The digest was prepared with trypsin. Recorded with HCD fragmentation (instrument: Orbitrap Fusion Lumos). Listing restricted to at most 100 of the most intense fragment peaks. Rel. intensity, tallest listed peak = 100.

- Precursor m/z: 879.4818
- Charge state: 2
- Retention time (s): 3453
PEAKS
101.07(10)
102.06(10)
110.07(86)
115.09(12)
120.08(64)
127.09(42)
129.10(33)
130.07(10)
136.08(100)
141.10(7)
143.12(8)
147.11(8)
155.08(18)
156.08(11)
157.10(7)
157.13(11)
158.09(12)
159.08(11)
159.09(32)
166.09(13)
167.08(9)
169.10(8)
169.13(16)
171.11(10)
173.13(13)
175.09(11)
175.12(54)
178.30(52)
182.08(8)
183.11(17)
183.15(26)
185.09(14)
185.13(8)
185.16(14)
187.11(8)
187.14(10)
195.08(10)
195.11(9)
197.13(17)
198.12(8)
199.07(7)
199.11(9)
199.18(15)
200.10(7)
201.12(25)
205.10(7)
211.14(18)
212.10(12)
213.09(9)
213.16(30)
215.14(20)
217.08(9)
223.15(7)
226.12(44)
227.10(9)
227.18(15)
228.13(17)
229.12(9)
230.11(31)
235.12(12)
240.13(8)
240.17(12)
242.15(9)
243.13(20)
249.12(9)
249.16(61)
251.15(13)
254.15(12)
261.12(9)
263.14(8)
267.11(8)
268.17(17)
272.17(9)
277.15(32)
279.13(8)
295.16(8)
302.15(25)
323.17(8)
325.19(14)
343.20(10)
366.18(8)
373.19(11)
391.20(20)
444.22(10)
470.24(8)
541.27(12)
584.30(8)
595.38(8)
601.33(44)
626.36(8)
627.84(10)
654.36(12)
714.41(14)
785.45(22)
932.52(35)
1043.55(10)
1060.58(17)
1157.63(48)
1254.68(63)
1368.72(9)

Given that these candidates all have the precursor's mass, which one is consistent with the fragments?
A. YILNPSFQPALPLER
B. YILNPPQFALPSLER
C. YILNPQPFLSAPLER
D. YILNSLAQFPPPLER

Final answer: B, YILNPPQFALPSLER.

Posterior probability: 99%
Assigned peaks: 136.08 [imm Y], 120.08 [imm F], 1254.68 [b11], 249.16 [a2], 175.12 [y1], 1157.63 [b10], 601.33 [b5], 932.52 [y8], 277.15 [b2], 785.45 [y7], 1060.58 [y9], 714.41 [y6], 325.19 [internal LNP], 654.36 [internal PPQFAL], 541.27 [internal PPQFA], 158.09 [y1-NH3], 373.19 [internal PQF], 101.07 [imm Q], 627.84 [y11++], 102.06 [imm E], 1043.55 [y9-NH3], 444.22 [internal PQFA], 1368.72 [y12], 584.30 [b5-NH3], 323.17 [internal PPQ], 470.24 [internal PPQF]